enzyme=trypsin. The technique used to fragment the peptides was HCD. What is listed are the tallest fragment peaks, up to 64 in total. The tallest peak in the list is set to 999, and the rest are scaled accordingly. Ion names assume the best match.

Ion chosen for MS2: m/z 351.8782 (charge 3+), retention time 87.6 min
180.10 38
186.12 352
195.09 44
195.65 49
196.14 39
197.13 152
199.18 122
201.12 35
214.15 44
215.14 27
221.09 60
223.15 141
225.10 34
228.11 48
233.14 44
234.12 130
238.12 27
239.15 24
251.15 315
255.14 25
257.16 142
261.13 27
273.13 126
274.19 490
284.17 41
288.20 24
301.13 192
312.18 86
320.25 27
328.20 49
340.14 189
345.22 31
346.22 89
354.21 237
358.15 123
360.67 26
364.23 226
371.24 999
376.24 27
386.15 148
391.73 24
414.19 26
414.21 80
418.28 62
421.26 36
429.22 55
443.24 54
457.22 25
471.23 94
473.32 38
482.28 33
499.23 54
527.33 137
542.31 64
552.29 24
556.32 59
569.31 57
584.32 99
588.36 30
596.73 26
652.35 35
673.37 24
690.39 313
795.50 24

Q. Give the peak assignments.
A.
186.12	y(3)^2+
197.13	internal-VP
199.18	a(2)
221.09	internal-YG
223.15	internal-LH-CO
251.15	internal-LH
255.14	b(4)-H2O^2+
257.16	y(2)-NH3
273.13	internal-HY-CO
274.19	y(2)
301.13	internal-HY
346.22	b(3)-H2O
354.21	y(3)-NH3
358.15	internal-HYG
364.23	b(3)
371.24	y(3)
414.21	internal-LHY
457.22	internal-HYGV
471.23	internal-LHYG
527.33	y(5)
556.32	a(5)
584.32	b(5)
673.37	y(6)-NH3
690.39	y(6)

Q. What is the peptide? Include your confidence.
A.
#1 LLHYGVPVR | 0.90
#2 LHLYGVPVR | 0.05
The peaks leave doubt about the order of one residue pair.

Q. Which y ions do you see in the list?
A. y2, y3, y5 and y6.